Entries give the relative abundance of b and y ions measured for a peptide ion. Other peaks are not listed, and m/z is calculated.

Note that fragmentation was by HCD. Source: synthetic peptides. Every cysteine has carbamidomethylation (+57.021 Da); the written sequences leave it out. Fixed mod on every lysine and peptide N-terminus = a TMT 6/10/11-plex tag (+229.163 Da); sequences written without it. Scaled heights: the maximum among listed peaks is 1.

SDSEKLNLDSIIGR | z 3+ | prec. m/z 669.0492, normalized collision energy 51
173.116=0.01 y3++
175.119=1.00 y1
232.140=0.35 y2
317.202=0.24 b1
345.224=0.20 y3
432.229=0.81 b2
458.309=0.10 y4
503.284=0.40 b5++
519.261=0.24 b3
545.341=0.98 y5
559.827=0.13 b6++
616.848=0.22 b7++
648.304=0.39 b4
660.367=0.07 y6
673.390=0.03 b8++
730.904=0.16 b9++
773.452=0.05 y7
887.495=0.05 y8
1000.579=0.03 y9
1005.562=0.01 b5

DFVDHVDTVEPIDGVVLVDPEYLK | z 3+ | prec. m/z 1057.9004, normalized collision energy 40
345.197=0.11 b1
376.276=0.44 y1
422.214=0.54 b5++
439.763=0.01 y5++
471.748=0.15 b6++
489.360=0.23 y2
492.266=0.13 b2
529.261=0.52 b7++
579.785=0.21 b8++
591.334=0.14 b3
629.319=0.06 b9++
652.423=0.27 y3
693.841=0.24 b10++
706.361=1.00 b4
742.367=0.07 b11++
781.466=0.07 y4
843.420=0.34 b5
856.422=0.03 b13++
878.518=0.92 y5
884.933=0.04 b14++
942.488=0.12 b6
993.545=0.14 y6
1057.515=0.18 b7
1092.614=0.07 y7
1158.563=0.06 b8
1205.698=0.06 y8
1257.631=0.05 b9
1304.766=0.03 y9
1386.674=0.13 b10

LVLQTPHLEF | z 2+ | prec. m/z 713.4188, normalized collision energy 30
343.254=0.07 b1
442.323=0.05 b2
509.816=1.00 b7++
545.272=0.03 y4
555.407=0.05 b3
566.358=0.34 b8++
630.879=0.62 b9++
642.325=0.13 y5
683.465=0.13 b4
743.372=0.02 y6
784.513=0.32 b5
1018.625=0.03 b7
1083.583=0.02 y9

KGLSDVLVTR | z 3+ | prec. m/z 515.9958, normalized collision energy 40
175.119=0.29 y1
276.167=0.04 y2
294.218=0.03 b1++
322.728=0.06 b2++
375.235=0.04 y3
379.270=0.04 b3++
422.786=0.03 b4++
451.769=0.01 y8++
480.300=1.00 b5++
488.319=0.06 y4
529.834=0.40 b6++
586.376=0.26 b7++
587.388=0.28 y5
635.910=0.04 b8++
686.434=0.05 b9++
702.414=0.03 y6
789.446=0.07 y7
902.531=0.03 y8
959.552=0.13 y9
1058.661=0.03 b6
1171.745=0.01 b7

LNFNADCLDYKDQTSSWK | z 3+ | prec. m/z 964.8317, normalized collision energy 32
343.254=0.06 b1
376.276=0.08 y1
457.297=0.02 b2
562.355=0.01 y2
604.366=0.01 b3
649.387=0.01 y3
718.409=0.02 b4
719.409=0.02 y8++
736.419=0.02 y4
800.940=0.12 y9++
837.467=0.02 y5
858.454=0.02 y10++
904.473=0.04 b6
906.971=0.03 b11++
914.996=0.02 y11++
965.525=1.00 y6
995.011=0.04 y12++
1028.514=0.02 b13++
1052.525=0.02 y13++
1080.552=0.02 y7
1088.043=0.01 y14++
1145.065=0.02 y15++
1177.587=0.01 b8
1275.620=0.03 y17++
1292.614=0.05 b9

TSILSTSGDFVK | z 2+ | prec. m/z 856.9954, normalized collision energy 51
331.218=0.63 b1
376.276=0.25 y1
418.250=1.00 b2
475.344=0.06 y2
531.334=0.29 b3
622.413=0.04 y3
644.418=0.10 b4
731.450=0.03 b5

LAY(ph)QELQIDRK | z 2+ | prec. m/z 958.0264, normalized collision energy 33
343.254=0.53 b1
376.276=0.47 y1
414.291=0.32 b2
532.377=1.00 y2
647.404=0.13 y3
657.321=0.16 b3
751.384=0.05 y9++
760.488=0.14 y4
770.392=0.15 b10++
785.380=0.12 b4
786.903=0.11 y10++
888.546=0.17 y5
914.422=0.30 b5
1001.630=0.21 y6
1027.506=0.15 b6
1155.565=0.13 b7
1268.649=0.08 b8
1383.676=0.36 b9
1501.761=0.07 y9
1539.777=0.08 b10
1572.798=0.17 y10

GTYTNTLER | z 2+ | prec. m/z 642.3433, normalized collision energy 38
175.119=1.00 y1
287.192=0.13 b1
304.162=0.07 y2
388.239=0.12 b2
417.246=0.06 y3
518.293=0.06 y4
551.303=0.22 b3
632.336=0.07 y5
652.350=0.23 b4
733.384=0.07 y6
766.393=0.37 b5
867.441=0.47 b6
896.447=0.10 y7
980.525=0.19 b7
997.495=0.09 y8
1109.568=0.29 b8

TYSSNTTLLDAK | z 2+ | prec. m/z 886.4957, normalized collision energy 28
331.218=0.16 b1
376.276=0.17 y1
447.313=1.00 y2
494.281=0.12 b2
562.340=0.18 y3
581.313=0.10 b3
668.345=0.06 b4
675.424=0.13 y4
782.388=0.07 b5
788.508=0.09 y5
883.436=0.08 b6
889.556=0.08 y6
984.484=0.07 b7
990.603=0.04 y7
1097.568=0.09 b8
1104.646=0.03 y8
1191.678=0.05 y9
1210.652=0.08 b9
1278.710=0.08 y10
1325.679=0.39 b10
1396.716=0.04 b11
1441.774=0.07 y11

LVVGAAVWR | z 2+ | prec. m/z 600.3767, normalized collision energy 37
175.119=0.74 y1
343.254=0.71 b1
361.198=0.11 y2
442.323=0.51 b2
460.267=0.04 y3
531.304=0.05 y4
541.391=0.24 b3
598.413=0.22 b4
602.341=0.05 y5
659.362=0.34 y6
669.450=0.50 b5
740.487=1.00 b6
758.431=0.49 y7
839.555=0.58 b7
857.499=0.74 y8